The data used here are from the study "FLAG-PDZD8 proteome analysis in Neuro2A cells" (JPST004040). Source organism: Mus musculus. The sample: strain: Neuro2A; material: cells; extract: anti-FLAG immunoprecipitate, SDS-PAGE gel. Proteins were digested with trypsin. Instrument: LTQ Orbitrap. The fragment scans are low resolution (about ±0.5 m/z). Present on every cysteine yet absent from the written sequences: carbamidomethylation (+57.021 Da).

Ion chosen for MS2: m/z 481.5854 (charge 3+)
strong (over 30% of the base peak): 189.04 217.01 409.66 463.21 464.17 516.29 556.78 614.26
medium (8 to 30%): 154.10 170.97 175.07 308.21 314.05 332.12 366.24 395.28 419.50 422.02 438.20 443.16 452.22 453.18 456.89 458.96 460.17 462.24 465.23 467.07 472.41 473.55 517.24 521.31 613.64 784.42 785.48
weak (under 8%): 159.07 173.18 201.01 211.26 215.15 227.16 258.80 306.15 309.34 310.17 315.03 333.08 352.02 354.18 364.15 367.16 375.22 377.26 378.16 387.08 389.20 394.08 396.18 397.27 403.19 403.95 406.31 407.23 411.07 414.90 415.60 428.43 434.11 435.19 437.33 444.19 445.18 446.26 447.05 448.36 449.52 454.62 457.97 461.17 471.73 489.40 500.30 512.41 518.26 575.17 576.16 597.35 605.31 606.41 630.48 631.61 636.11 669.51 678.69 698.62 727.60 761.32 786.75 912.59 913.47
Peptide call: SEDAKKGPNPLMR
Assignment confidence: very high
Close rivals: n/a
Modified residues: none
Monoisotopic mass: 1441.7347 Da
Precursor error: -0.3 ppm
Bonds covered: 9 of 12
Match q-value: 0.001
Organism: Mus musculus
Peak labels: y1 (175.07), a2 (189.04), b2 (217.01), y2 (306.15), b3-H2O (314.05), b3 (332.12), b4 (403.19), b8²⁺ (407.23), y11³⁺ (409.66), y8²⁺ (456.89), b9²⁺ (464.17), y4 (516.29), y4 isotope (517.24), y10²⁺ (556.78), y11²⁺ (614.26), y7 (784.42), y7 isotope (785.48), y8 (912.59)